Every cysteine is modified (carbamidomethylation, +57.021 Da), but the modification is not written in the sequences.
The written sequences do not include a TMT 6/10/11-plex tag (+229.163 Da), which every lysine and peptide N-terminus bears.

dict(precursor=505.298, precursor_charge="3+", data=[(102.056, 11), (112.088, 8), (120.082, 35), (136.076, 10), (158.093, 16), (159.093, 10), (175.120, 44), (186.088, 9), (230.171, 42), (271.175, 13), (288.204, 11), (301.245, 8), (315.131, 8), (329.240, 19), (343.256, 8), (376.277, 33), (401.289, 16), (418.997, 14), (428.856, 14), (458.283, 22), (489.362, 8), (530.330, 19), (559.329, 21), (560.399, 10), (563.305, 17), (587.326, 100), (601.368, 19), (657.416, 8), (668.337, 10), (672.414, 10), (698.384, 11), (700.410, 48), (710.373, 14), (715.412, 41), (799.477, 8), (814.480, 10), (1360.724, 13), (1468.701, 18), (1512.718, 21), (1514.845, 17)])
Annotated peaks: 175.120 [y1+ +R] | 288.204 [y2+ +L] | 401.289 [y3+ +I] | 530.330 [y4+ +E] | 601.368 [y5+ +A] | 715.412 [y6+ +N] | 814.480 [y7+ +V] | 329.240 [b1+ +V] | 458.283 [b2+ +E] | 587.326 [b3+ +E] | 700.410 [b4+ +I] | 799.477 [b5+ +V] | 158.093 [y1-NH3+] | 271.175 [y2-NH3+] | 698.384 [y6-NH3+] | 301.245 [a1+] | 559.329 [a3+] | 672.414 [a4+] | 186.088 [internal-NA] | 315.131 [internal-NAE] | 102.056 [immonium E] | 112.088 [immonium R-NH3] | 230.171 [intact tag]
Shortlist:
1. VEEIVNAEILR 0.99
Mods: only the fixed ones
Chemical formula: C64[13C]4H117N16[15N]O21
Backbone bonds with an ion: 10 of 10
From protein: Alanine--tRNA ligase (alaS, Q0K823)
Position in protein: 612-622
Protein's organism: Cupriavidus necator
Observed mass: 1512.872 Da

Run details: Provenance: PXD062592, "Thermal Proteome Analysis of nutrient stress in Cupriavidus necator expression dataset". The sample was taken from Cupriavidus necator H16. Experimental condition: strain: H16; material: cells. Proteolytic enzyme: trypsin. Instrument | Q Exactive. These are deconvoluted peaks, so an ion of higher charge, the precursor included, can appear at its 1+ m/z.